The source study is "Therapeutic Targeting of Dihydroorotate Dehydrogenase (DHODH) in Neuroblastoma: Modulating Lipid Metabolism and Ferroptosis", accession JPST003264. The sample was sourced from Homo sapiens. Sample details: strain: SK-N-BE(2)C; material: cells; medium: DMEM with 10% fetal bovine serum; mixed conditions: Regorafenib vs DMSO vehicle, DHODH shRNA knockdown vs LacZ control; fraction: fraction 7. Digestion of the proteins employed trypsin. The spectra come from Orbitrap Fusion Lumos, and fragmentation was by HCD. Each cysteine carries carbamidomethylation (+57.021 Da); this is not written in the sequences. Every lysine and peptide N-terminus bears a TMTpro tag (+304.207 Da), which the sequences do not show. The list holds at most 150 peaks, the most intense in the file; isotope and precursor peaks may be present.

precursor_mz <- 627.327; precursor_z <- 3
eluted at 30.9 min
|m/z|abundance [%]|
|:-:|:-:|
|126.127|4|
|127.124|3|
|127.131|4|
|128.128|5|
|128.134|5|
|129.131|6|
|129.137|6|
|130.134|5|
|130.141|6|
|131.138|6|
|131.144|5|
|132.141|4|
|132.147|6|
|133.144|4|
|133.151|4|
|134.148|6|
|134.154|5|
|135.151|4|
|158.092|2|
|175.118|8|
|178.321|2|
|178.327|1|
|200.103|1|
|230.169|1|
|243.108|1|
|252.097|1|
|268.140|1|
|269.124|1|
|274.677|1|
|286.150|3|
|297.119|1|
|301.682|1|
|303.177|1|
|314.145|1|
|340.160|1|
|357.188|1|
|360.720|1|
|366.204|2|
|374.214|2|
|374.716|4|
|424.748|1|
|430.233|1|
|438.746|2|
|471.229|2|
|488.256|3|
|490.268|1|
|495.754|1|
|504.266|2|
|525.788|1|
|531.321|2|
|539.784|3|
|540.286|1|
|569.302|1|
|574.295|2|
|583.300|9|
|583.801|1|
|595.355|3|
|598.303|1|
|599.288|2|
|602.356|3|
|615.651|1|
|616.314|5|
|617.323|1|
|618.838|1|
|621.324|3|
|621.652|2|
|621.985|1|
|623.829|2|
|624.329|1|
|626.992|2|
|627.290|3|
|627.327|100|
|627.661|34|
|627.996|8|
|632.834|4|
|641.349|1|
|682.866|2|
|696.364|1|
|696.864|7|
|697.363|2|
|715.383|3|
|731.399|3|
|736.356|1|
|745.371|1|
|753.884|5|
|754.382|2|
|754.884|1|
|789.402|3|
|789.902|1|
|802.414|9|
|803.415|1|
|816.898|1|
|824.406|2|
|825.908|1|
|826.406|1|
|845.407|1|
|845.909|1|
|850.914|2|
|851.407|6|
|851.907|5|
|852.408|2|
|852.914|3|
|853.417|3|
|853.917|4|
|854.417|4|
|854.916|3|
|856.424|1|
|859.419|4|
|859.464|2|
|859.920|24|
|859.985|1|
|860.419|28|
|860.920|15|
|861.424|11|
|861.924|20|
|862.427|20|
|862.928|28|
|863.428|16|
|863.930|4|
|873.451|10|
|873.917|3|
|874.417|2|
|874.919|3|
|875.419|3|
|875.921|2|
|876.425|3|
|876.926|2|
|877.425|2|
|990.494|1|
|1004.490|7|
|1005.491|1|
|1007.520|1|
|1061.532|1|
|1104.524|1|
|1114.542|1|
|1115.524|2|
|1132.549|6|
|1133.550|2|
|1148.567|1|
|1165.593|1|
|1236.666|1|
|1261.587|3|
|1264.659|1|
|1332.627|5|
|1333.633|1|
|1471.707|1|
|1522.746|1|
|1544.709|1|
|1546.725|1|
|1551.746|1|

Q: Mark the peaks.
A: y1 +R 175.118 | y2 +Q 303.177 | y3 +A 374.214 | y4 +N 488.256 | y5 +Q 616.314 | y6 +V 715.383 | y7 +S 802.414 | y8 +A 873.451 | y9 +M 1004.490 | y10 +Q 1132.549 | y11 +E 1261.587 | y12 +A 1332.627 | b2(2+) +SR 274.677 | b4(2+) +AE 374.716 | b5(2+) +Q 438.746 | b6 +M 1007.520 | b6(2+) 504.266 | b7(2+) +A 539.784 | b8 +S 1165.593 | b8(2+) 583.300 | b9 +V 1264.659 | b9(2+) 632.834 | b10(2+) +Q 696.864 | b11(2+) +N 753.884 | b12(2+) +A 789.402 | y1-17 158.092 | y2-17 286.150 | y3-17 357.188 | y4-17 471.229 | y5-17 599.288 | y8-17 856.424 | y10-18 1114.542 | y10-17 1115.524 | y13-17 1471.707 | y13-17(2+) 736.356 | b2-17 531.321 | b3-17 602.356 | b3-17(2+) 301.682 | b4-17 731.399 | b4-17(2+) 366.204 | b5-17 859.464 | b5-17(2+) 430.233 | b6-17 990.494 | b6-17(2+) 495.754 | b7-17 1061.532 | b8-17 1148.567 | b8-18(2+) 574.295 | b9-18(2+) 623.829 | b11-17(2+) 745.371 | a9 1236.666 | parent-18(3+) 621.324 | parent(3+) 627.327 | internal AQ 200.103 | internal QN 243.108 | internal QNA 314.145 | reporter ion 126.127 | reporter ion 127.124 | reporter ion 127.131 | reporter ion 128.128 | reporter ion 128.134 | reporter ion 129.131 | reporter ion 129.137 | reporter ion 130.134 | reporter ion 130.141 | reporter ion 131.138 | reporter ion 131.144 | reporter ion 132.141 | reporter ion 132.147 | reporter ion 133.144 | reporter ion 133.151 | reporter ion 134.148 | reporter ion 134.154 | reporter ion 135.151 | b7(2+) isotope 540.286 | b8(2+) isotope 583.801 | y5 isotope 617.323 | b9-18(2+) isotope 624.329 | parent(3+) isotope 627.661 | parent(3+) 2nd isotope 627.996 | b10(2+) isotope 697.363 | b11(2+) isotope 754.382 | b11(2+) 2nd isotope 754.884 | b12(2+) isotope 789.902 | y7 isotope 803.415 | y9 isotope 1005.491 | y10 isotope 1133.550 | y12 isotope 1333.633

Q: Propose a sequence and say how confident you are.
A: SRAEQMASVQNAQR
Match confidence: confident
Close rivals: none close

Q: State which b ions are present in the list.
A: b2, b4, b5, b6, b7, b8, b9, b10, b11 and b12.

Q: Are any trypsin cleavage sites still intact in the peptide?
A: 1, located after R2.

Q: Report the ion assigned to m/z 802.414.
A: m/z 802.414, ion y7, the last 7 residues (SVQNAQR), charge 1+.

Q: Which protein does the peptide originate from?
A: Tight junction protein 2 (TJP2, Q9UDY2), residues 663 to 676.